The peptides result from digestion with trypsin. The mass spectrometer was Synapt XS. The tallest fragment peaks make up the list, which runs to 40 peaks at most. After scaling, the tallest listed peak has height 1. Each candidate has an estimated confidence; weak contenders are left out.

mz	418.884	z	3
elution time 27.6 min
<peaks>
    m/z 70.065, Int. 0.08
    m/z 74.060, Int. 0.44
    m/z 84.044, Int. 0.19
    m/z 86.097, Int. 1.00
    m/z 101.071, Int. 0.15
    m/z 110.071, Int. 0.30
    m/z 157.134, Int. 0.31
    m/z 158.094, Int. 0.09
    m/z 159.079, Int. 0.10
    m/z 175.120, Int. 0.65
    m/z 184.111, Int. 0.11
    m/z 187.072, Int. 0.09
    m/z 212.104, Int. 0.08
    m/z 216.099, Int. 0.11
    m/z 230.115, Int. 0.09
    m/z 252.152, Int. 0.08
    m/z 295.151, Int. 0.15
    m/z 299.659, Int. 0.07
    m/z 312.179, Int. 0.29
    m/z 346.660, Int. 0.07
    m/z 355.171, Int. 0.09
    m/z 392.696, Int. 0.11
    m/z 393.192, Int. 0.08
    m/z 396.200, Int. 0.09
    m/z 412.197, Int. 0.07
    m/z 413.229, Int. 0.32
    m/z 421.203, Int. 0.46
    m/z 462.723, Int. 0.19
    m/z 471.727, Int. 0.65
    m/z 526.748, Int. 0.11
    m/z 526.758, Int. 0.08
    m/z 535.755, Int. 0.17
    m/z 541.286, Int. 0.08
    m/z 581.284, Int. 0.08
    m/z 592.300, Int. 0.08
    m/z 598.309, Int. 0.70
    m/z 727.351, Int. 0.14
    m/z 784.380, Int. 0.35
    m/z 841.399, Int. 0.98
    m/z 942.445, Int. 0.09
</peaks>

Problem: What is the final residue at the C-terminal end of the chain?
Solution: Arginine, symbol R.

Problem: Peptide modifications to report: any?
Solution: No, there is none to report.

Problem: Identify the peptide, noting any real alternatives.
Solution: {"ALGATGGEGQTHR": 0.99}

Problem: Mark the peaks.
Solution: 74.060 = immonium T, 84.044 = immonium E-H2O, 86.097 = immonium L/I, 101.071 = immonium Q, 110.071 = immonium H, 157.134 = a2, 158.094 = y1-NH3, 159.079 = internal TG, 175.120 = y1, 187.072 = internal GE, 212.104 = internal QT-H2O, 216.099 = internal TGG, 230.115 = internal QT, 295.151 = y2-NH3, 299.659 = y5^2, 312.179 = y2, 355.171 = y6-H2O^2, 392.696 = y7^2, 396.200 = y3-NH3, 412.197 = y8-H2O^2, 413.229 = y3, 421.203 = y8^2, 462.723 = y9-H2O^2, 471.727 = y9^2, 526.748 = y11-H2O^2, 535.755 = y11^2, 541.286 = y4, 581.284 = y5-NH3, 592.300 = y12^2, 598.309 = y5, 727.351 = y6, 784.380 = y7, 841.399 = y8, 942.445 = y9

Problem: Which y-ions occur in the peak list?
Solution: y1, y2, y3, y4, y5, y6, y7, y8, y9, y11 and y12.